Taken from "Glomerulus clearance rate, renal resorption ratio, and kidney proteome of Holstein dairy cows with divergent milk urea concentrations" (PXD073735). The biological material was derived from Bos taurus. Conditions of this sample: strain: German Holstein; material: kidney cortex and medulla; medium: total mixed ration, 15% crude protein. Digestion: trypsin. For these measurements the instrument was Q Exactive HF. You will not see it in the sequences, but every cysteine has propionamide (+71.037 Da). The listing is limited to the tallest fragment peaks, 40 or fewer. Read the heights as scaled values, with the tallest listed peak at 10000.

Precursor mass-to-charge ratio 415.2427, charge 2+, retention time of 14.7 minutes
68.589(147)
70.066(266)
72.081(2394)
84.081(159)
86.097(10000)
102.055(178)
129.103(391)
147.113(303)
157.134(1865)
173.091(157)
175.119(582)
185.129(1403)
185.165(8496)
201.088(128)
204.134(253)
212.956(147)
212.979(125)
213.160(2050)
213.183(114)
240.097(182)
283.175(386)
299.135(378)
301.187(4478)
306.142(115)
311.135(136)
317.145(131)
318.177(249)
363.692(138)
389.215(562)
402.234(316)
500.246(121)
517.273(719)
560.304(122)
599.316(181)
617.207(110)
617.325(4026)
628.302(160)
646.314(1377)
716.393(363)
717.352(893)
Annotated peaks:
70.066 P immonium
72.081 V immonium
84.081 K-NH3 immonium
86.097 L/I immonium
129.103 y1-H2O+
147.113 y1+
185.165 a2+
204.134 y2+
213.160 b2+
283.175 y3-H2O+
301.187 y3+
317.145 internal-GGTT
402.234 y4+
560.304 y6+
599.316 y7-H2O+
617.325 y7+
716.393 y8+
Suggested sequence: LVGGTTPGK [0.99]
Theoretical neutral mass: 828.4705 Da | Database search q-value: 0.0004 | Species: Bos taurus | Measured neutral mass: 828.471 Da | Order taken from the database: G4-T5